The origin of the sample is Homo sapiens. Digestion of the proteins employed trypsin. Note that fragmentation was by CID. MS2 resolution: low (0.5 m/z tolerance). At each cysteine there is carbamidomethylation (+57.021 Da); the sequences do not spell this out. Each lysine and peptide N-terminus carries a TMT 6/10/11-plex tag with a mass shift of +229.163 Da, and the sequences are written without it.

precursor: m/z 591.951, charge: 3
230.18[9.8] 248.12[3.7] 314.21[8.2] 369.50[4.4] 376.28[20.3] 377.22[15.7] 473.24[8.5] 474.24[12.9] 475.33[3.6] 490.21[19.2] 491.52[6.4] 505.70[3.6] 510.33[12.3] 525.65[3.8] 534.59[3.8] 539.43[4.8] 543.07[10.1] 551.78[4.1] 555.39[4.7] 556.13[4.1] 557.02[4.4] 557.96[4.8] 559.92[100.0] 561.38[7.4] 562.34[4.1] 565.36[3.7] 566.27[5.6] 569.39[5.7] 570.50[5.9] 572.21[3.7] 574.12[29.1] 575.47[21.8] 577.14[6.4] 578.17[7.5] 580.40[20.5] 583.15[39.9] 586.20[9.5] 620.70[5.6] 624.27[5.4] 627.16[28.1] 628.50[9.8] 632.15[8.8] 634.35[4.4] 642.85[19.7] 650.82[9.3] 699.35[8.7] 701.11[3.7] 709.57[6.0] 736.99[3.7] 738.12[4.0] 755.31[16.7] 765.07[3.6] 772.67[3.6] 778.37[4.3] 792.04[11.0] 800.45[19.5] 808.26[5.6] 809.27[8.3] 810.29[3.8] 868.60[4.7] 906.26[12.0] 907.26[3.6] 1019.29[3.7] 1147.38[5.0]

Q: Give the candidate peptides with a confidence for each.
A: EDTGCNLQHISDR, 99%

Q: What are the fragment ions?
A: 314.21: y_5++, 473.24: y_4-NH3+, 474.24: b_2+, 475.33: b_2+ M+1, 490.21: y_4+, 510.33: b_7++, 574.12: b_8++, 575.47: b_3+, 586.20: precursor-H2O+++, 627.16: y_5+, 632.15: b_4+, 642.85: b_9++, 650.82: y_11++, 699.35: b_10++ or y_12-H2O++, 755.31: y_6+, 800.45: b_12++, 906.26: b_6+, 907.26: b_6+ M+1, 1019.29: b_7+, 1147.38: b_8+

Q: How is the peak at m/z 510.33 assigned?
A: The ion at m/z 510.33 is b_7++, corresponding to the first 7 residues (EDTGCNL), charge 2+.

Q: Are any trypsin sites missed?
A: Missed sites: 0.

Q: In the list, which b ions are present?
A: b2, b3, b4, b6, b7, b8, b9 and b12.